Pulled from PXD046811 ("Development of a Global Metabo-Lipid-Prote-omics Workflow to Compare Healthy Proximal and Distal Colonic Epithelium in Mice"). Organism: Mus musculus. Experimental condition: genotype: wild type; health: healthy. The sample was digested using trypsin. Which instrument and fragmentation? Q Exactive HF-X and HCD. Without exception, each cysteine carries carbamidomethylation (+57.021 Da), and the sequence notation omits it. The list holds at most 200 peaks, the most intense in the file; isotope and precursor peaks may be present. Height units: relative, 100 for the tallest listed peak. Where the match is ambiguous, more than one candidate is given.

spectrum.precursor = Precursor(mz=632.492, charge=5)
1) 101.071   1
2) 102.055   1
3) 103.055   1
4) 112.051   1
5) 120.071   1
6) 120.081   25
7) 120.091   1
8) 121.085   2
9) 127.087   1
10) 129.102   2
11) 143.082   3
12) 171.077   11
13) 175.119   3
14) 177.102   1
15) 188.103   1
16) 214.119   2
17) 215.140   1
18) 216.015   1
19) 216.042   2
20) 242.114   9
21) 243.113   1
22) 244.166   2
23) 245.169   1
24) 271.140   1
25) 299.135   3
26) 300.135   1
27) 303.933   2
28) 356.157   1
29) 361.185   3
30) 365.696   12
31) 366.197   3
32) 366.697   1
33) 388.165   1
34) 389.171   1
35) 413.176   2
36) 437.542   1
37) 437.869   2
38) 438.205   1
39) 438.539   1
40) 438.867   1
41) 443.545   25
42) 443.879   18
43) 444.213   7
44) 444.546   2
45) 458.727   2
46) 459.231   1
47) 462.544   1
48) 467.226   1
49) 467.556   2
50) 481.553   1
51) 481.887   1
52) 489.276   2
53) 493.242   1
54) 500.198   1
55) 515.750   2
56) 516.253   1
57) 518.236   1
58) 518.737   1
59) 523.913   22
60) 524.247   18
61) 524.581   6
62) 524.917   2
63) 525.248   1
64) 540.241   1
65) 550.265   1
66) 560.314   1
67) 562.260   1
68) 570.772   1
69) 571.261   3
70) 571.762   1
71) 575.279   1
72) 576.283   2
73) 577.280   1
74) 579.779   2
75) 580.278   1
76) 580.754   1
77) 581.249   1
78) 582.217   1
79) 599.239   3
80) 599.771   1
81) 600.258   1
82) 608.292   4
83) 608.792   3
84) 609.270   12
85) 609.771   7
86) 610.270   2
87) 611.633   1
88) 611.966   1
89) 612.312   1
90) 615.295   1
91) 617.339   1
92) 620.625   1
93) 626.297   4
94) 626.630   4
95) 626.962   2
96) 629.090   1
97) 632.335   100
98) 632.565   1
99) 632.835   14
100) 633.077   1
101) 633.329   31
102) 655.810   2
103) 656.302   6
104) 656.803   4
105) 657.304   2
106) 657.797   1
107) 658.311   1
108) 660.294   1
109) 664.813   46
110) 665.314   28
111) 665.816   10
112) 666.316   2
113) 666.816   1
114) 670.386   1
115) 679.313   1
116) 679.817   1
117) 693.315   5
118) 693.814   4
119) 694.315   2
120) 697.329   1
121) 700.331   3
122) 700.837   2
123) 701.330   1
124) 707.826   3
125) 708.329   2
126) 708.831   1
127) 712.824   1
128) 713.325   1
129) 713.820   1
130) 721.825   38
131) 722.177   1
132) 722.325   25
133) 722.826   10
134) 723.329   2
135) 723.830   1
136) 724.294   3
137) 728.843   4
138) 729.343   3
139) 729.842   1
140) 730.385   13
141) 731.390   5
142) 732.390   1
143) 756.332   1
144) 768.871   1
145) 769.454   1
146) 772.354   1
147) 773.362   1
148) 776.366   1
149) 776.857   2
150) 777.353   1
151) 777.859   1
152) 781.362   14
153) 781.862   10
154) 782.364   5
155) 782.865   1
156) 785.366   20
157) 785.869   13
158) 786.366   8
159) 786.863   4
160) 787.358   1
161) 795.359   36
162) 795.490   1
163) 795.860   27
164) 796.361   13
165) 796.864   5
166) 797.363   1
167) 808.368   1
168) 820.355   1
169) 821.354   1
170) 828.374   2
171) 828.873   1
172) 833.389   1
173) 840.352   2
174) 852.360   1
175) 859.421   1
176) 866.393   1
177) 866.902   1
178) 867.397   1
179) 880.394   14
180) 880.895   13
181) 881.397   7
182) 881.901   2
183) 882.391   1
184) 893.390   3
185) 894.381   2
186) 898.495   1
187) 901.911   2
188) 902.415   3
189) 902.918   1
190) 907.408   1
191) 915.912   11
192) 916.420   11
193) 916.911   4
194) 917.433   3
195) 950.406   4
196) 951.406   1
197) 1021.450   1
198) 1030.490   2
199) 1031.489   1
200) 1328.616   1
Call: GGP[Oxidation]GERGEHGPP[Oxidation]GPAGFP[Oxidation]GAP[Oxidation]GQNGEP[Oxidation]GAKGER
Match probability: 0.60
Measured neutral mass: 3157.424 Da
Interpreted peaks: y1 at 175.119, y3 at 361.185, y4 at 489.276, y5 at 560.314, y6 at 617.339, y7 at 730.385, y7++ at 365.696, y8 at 859.421, y9++ at 458.727, y10 at 1030.490, y10++ at 515.750, y11++ at 579.779, y12++ at 608.292, y13 at 1328.616, y13++ at 664.813, y13+++ at 443.545, y14++ at 700.331, y14+++ at 467.226, y15++ at 728.843, y16++ at 785.366, y16+++ at 523.913, b8 at 756.332, b9 at 893.390, b10 at 950.406, b12++ at 580.754, b13++ at 609.270, b14++ at 657.797, b14+++ at 438.867, b15++ at 693.315, b15+++ at 462.544, b16++ at 721.825, b16+++ at 481.553, b17++ at 795.359, b19++ at 880.394, b20++ at 915.912, y11-H2O++ at 570.772, y11-NH3++ at 571.261, y12-NH3++ at 599.771, y13-H2O++ at 655.810, y13-NH3++ at 656.302, y16-H2O++ at 776.366, y16-NH3++ at 776.857, b13-H2O++ at 600.258, b16-H2O++ at 712.824, b20-NH3++ at 907.408, parent-NH3^5 at 629.090, internal GP[Oxidation]-CO at 143.082, internal GP[Oxidation] at 171.077, internal P[Oxidation]GA at 242.114, internal P[Oxidation]GQ at 299.135, internal P[Oxidation]GQN at 413.176, internal PP[Oxidation]GPAG at 493.242, internal P[Oxidation]GAP[Oxidation]GQ at 540.241, internal P[Oxidation]GQNGE at 599.239, Imm-Q at 101.071, Imm-E at 102.055, Imm-F at 120.081, Imm-F iso1 at 121.085, y7++ iso1 at 366.197, y7++ iso2 at 366.697, y13+++ iso1 at 443.879, y13+++ iso2 at 444.213, y13+++ iso3 at 444.546, y9++ iso1 at 459.231, y14+++ iso1 at 467.556, b16+++ iso1 at 481.887, y10++ iso1 at 516.253, y16+++ iso1 at 524.247, y16+++ iso2 at 524.581, y16+++ iso3 at 524.917, y11-NH3++ iso1 at 571.762, y11++ iso1 at 580.278, y12++ iso1 at 608.792, b13++ iso1 at 609.771, b13++ iso2 at 610.270, y13-NH3++ iso1 at 656.803, y13-NH3++ iso2 at 657.304, y13++ iso1 at 665.314, y13++ iso2 at 665.816, y13++ iso3 at 666.316, b15++ iso1 at 693.814, b15++ iso2 at 694.315, y14++ iso1 at 700.837, b16-H2O++ iso1 at 713.325, b16-H2O++ iso2 at 713.820, b16++ iso1 at 722.325, b16++ iso2 at 722.826, b16++ iso3 at 723.329, y15++ iso1 at 729.343, y15++ iso2 at 729.842, y7 iso1 at 731.390, y7 iso2 at 732.390, y16-NH3++ iso1 at 777.353, y16-NH3++ iso2 at 777.859, y16++ iso1 at 785.869, y16++ iso2 at 786.366, y16++ iso3 at 786.863, b17++ iso1 at 795.860, b17++ iso2 at 796.361, b17++ iso3 at 796.864, b19++ iso1 at 880.895, b19++ iso2 at 881.397, b19++ iso3 at 881.901, b20++ iso1 at 916.420, b10 iso1 at 951.406, y10 iso1 at 1031.489